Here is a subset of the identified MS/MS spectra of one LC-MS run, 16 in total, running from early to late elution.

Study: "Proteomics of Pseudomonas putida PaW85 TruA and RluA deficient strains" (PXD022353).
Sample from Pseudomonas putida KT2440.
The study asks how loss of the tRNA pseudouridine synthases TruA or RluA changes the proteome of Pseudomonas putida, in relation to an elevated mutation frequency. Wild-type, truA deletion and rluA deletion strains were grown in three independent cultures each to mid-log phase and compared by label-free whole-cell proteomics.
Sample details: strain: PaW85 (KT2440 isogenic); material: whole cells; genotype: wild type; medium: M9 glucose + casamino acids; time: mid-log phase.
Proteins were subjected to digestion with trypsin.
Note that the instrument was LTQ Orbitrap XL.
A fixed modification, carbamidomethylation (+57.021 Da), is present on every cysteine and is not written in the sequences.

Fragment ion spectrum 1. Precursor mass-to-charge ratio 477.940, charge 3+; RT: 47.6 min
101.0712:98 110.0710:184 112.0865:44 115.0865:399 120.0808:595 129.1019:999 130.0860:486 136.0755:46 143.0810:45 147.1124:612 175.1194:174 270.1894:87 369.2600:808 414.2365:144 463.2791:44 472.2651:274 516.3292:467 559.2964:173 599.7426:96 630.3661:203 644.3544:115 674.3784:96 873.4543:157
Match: RIVFNQDKQGVK, probability 99%
Calculated mass: 1430.7994 Da | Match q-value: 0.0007 | Organism: Pseudomonas putida | Order not shown by the fragments: R1-I2, K8-V11
Peak identities: 101.07: immonium Q; 112.09: immonium R-NH3; 120.08: immonium F; 129.10: y1-H2O; 130.09: y1-NH3; 147.11: y1; 270.19: b2; 369.26: b3; 414.24: y4-NH3; 472.27: p-NH3+++; 516.33: b4; 630.37: b5; 674.38: y6; 873.45: b7

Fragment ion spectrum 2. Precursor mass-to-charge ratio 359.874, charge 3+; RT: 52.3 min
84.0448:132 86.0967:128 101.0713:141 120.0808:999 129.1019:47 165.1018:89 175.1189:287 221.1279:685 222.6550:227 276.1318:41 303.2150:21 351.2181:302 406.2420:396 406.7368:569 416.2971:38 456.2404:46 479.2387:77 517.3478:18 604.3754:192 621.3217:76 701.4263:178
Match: TFQPSTIKR, probability 99%
Calculated mass: 1076.5978 Da | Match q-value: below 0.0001 | Organism: Pseudomonas putida | Order not shown by the fragments: T1-Q3
Peak identities: 84.04: immonium Q-NH3; 86.10: immonium L/I; 101.07: immonium Q; 120.08: immonium F; 175.12: y1; 221.13: a2; 276.13: FQ internal; 303.22: y2; 351.22: y6++; 406.24: y7-H2O++; 406.74: y7-NH3++; 416.30: y3; 517.35: y4; 604.38: y5; 701.43: y6

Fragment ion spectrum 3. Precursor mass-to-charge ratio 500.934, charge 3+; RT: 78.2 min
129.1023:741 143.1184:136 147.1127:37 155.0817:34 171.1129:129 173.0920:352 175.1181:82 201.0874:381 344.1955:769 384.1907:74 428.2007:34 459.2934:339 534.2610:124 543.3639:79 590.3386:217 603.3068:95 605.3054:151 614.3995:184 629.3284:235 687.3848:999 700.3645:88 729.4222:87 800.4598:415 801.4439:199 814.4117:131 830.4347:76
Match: IKGSNEANPMAQLK, probability 90%
Calculated mass: 1499.7766 Da | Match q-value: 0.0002 | Organism: Pseudomonas putida | Order not shown by the fragments: I1-E6, A11-L13
Peak identities: 129.10: y1-H2O; 147.11: y1; 173.09: EA-CO internal; 201.09: EA internal; 344.20: y6++; 428.20: PMAQ internal; 459.29: y4; 590.34: y5; 629.33: b6; 687.38: y6; 700.36: b7; 801.44: y7; 814.41: b8

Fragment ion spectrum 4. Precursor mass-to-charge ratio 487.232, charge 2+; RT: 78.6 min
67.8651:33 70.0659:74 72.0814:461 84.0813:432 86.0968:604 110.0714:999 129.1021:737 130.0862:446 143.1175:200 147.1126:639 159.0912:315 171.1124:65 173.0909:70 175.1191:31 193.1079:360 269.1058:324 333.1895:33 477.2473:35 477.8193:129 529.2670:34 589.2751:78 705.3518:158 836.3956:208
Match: HMLDGSWK, probability 99%
Calculated mass: 972.4487 Da | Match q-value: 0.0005 | Organism: Pseudomonas putida | Order not shown by the fragments: L3-D4, G5-S6
Peak identities: 84.08: immonium K-NH3; 86.10: immonium L/I; 110.07: immonium H; 129.10: y1-H2O; 130.09: y1-NH3; 147.11: y1; 159.09: immonium W; 269.11: b2; 333.19: y2; 477.25: y4; 705.35: y6; 836.40: y7

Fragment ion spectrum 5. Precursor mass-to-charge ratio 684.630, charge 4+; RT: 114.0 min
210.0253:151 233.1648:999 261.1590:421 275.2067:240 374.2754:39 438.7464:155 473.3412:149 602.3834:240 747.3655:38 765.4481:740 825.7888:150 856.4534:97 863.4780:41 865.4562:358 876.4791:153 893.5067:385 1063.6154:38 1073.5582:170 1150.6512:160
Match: FLEENAKKPGVVTTASGLQYEVVKK, probability 90%
Calculated mass: 2734.4905 Da | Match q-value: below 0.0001 | Organism: Pseudomonas putida | Order not shown by the fragments: E3-A15
Peak identities: 233.16: a2; 261.16: b2; 275.21: y2; 374.28: y3; 438.75: y7-NH3++; 473.34: y4; 602.38: y5; 765.45: y6; 825.79: y23+++; 856.45: b17-H2O++; 863.48: y24+++; 865.46: b17++; 876.48: y7-NH3; 893.51: y7; 1063.62: y9; 1150.65: y10

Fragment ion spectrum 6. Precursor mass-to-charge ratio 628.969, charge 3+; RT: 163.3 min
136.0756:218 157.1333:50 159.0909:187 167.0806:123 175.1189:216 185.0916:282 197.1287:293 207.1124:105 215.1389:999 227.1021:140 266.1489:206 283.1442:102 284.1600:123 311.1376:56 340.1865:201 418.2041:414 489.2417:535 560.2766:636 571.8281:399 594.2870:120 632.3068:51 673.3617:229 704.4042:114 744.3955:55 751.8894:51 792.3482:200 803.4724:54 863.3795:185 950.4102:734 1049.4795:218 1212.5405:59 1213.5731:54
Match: ELPSVFYVSACSGHGFK, probability 90%
Calculated mass: 1883.8876 Da | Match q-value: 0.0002 | Organism: Pseudomonas putida | Order not shown by the fragments: E1-P3, S4-F6, S12-K17
Peak identities: 136.08: immonium Y; 167.08: PS-H2O internal; 185.09: PS internal; 215.14: a2; 266.15: PSV-H2O internal; 283.14: FY-CO internal; 284.16: PSV internal; 311.14: FY internal; 340.19: b3; 594.29: PSVFY internal; 632.31: y6; 673.36: b6; 792.35: y7; 863.38: y8; 950.41: y9; 1049.48: y10; 1212.54: y11
Likely also present: VAVFTQGPAAEAALAAGADR/3 at m/z 629.33, with 175.12: y1; 418.20: y4; 489.24: y5; 560.28: y6; 744.40: y8

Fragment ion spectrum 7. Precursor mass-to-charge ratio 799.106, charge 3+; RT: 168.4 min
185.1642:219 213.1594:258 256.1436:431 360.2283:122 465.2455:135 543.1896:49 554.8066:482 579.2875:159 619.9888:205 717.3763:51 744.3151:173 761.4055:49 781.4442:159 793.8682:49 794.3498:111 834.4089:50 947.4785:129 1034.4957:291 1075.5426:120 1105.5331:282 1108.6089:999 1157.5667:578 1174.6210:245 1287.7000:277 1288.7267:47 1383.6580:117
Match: RGDYLGATIQVIPHITDEIKR, probability 90%
Calculated mass: 2394.3019 Da | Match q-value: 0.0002 | Organism: Pseudomonas putida | Order not shown by the fragments: R1-T8, P13-I15, T16-R21
Peak identities: 465.25: b9-H2O++; 554.81: y9++; 761.41: y6; 781.44: y13++; 834.41: b8; 947.48: b9; 1075.54: b10; 1108.61: y9; 1174.62: b11; 1287.70: b12
Likely also present: IVFMASTEGGVDIEK/2 at m/z 798.40, with 213.16: b2; 360.23: b3; 717.38: y7; 1034.50: y10; 1105.53: y11

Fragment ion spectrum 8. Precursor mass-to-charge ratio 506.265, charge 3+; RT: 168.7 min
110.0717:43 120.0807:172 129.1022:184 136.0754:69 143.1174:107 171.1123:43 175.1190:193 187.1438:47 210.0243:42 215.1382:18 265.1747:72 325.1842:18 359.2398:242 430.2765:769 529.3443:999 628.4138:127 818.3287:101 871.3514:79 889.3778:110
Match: VGTQEMGDAVVAALR, probability 90%
Calculated mass: 1515.7715 Da | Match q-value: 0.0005 | Organism: Pseudomonas putida | Order not shown by the fragments: V1-D8, A13-L14
Peak identities: 129.10: a2; 143.12: AV-CO internal; 171.11: AV internal; 175.12: y1; 265.17: y5++; 359.24: y3; 430.28: y4; 529.34: y5; 628.41: y6; 818.33: b8; 871.35: b9-H2O; 889.38: b9

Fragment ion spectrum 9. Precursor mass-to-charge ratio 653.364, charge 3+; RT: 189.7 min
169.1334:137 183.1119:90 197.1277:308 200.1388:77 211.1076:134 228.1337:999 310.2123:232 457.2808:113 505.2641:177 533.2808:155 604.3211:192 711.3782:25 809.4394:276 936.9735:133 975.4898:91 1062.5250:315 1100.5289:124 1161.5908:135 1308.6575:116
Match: LNIPVIFVSGGPMEAGKTK, probability 90%
Calculated mass: 1957.0707 Da | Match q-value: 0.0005 | Organism: Pseudomonas putida | Order not shown by the fragments: L1-N2, P4-V5, G10-K19
Peak identities: 169.13: PV-CO internal; 197.13: PV internal; 200.14: a2; 211.11: b2-NH3; 228.13: b2; 310.21: IPV internal; 457.28: PVIF internal; 711.38: y14++; 809.44: y16++; 975.49: y10; 1062.53: y11; 1161.59: y12; 1308.66: y13

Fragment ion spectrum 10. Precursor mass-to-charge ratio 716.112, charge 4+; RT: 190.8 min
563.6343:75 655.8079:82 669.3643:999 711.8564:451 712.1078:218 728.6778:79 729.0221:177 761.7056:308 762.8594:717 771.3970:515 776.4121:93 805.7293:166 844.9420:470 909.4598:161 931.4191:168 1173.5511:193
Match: ARVTVEDCLEHVDNRFELVMLSTK, probability 90%
Calculated mass: 2860.4211 Da | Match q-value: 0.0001 | Organism: Pseudomonas putida | Order not shown by the fragments: A1-D7, V12-D13, N14-L18, M20-K24
Peak identities: 563.63: y14+++; 655.81: b11++; 669.36: y11++; 711.86: p-NH3++++; 712.11: p-NH3++++ isotope; 728.68: b18+++; 761.71: b19+++; 762.86: b13++; 771.40: b7; 776.41: y13++; 844.94: y14++; 909.46: y15++; 931.42: b8; 1173.55: b10

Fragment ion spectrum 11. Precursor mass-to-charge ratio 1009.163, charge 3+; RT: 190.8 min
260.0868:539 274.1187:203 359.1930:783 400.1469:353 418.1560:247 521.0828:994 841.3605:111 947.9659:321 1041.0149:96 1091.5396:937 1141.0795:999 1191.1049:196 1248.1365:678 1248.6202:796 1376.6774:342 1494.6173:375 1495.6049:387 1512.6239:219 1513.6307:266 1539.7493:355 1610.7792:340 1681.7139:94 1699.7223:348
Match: SASGDIDVVTSVGNLAYFEQQQSAAKPDK, probability 90%
Calculated mass: 3024.4676 Da | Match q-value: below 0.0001 | Organism: Pseudomonas putida | Order not shown by the fragments: S1-D5, I6-V8, S11-V12, G13-L15, F18-K26, P27-K29
Peak identities: 260.09: SGD internal; 359.19: y3; 400.15: b5-H2O; 418.16: b5; 947.97: y17++; 1041.01: y19++; 1091.54: y20++; 1141.08: y21++; 1376.68: y12; 1539.75: y13; 1610.78: y14

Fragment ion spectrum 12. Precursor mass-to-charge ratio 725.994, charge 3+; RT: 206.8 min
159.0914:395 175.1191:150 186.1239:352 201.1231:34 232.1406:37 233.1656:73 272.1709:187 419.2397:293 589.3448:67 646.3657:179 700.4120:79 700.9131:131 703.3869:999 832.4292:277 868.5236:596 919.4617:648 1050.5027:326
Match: SAWSDYDTSIMSEGGGIFPR, probability 90%
Calculated mass: 2174.9579 Da | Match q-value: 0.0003 | Organism: Pseudomonas putida | Order not shown by the fragments: S1-I10, G16-I17
Peak identities: 159.09: immonium W; 175.12: y1; 201.12: SI internal; 272.17: y2; 419.24: y3; 589.34: y5; 646.37: y6; 703.39: y7; 832.43: y8; 919.46: y9; 1050.50: y10

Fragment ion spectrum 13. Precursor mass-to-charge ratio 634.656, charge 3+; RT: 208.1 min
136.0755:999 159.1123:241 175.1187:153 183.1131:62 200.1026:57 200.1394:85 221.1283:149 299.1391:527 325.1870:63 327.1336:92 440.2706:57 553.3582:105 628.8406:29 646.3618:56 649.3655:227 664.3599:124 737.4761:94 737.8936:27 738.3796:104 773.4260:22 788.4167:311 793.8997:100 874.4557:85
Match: YYTFADEFQAILHRK, probability 99%
Calculated mass: 1900.9472 Da | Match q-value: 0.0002 | Organism: Pseudomonas putida | Order not shown by the fragments: D6-Q9, A10-I11, H13-K15
Peak identities: 136.08: immonium Y; 200.10: QA internal; 299.14: a2; 327.13: b2; 440.27: y3; 553.36: y4; 628.84: y10++; 664.36: y11++; 737.48: y6; 737.89: y12++; 788.42: y13++

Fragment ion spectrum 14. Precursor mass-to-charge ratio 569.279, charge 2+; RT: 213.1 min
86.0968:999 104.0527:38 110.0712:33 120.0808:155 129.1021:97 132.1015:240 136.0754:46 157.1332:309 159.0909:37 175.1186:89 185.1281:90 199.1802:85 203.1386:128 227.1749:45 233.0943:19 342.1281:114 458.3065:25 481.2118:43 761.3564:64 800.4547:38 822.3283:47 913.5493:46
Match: MTFTPEDLAL, probability 99%
Calculated mass: 1136.5424 Da | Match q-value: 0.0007 | Organism: Pseudomonas putida | Order not shown by the fragments: M1-T2, F3-T4, P5-D7
Peak identities: 86.10: immonium L/I; 104.05: immonium M; 120.08: immonium F; 132.10: y1; 185.13: y2-H2O; 203.14: y2; 233.09: b2; 342.13: PED internal; 481.21: b4; 822.33: b7

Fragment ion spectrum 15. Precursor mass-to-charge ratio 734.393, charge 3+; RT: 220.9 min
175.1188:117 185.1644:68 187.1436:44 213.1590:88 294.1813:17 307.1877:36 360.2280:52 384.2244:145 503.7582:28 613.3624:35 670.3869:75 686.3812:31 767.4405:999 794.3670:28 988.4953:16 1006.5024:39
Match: VLFVCTANTLDSIPGPLLDR, probability 90%
Calculated mass: 2200.1562 Da | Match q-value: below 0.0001 | Organism: Pseudomonas putida | Order not shown by the fragments: V1-L2, V4-T9, L10-I13, P16-D19
Peak identities: 175.12: y1; 185.16: a2; 213.16: b2; 307.19: y5++; 360.23: b3; 384.22: y7++; 613.36: y5; 670.39: y6; 767.44: y7; 988.50: b9-H2O; 1006.50: b9

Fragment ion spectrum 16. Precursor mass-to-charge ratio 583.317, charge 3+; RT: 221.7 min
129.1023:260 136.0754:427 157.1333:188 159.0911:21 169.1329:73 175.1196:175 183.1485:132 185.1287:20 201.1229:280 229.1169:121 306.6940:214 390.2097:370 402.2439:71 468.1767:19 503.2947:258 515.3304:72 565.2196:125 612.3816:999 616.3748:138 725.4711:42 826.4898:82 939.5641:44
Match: AIGDAFVDAYLPIVQR, probability 90%
Calculated mass: 1746.9305 Da | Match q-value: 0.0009 | Organism: Pseudomonas putida | Order not shown by the fragments: A1-I2, G3-Y10, V14-Q15
Peak identities: 136.08: immonium Y; 157.13: a2; 175.12: y1; 185.13: b2; 306.69: y5++; 402.24: y3; 515.33: y4; 612.38: y5; 725.47: y6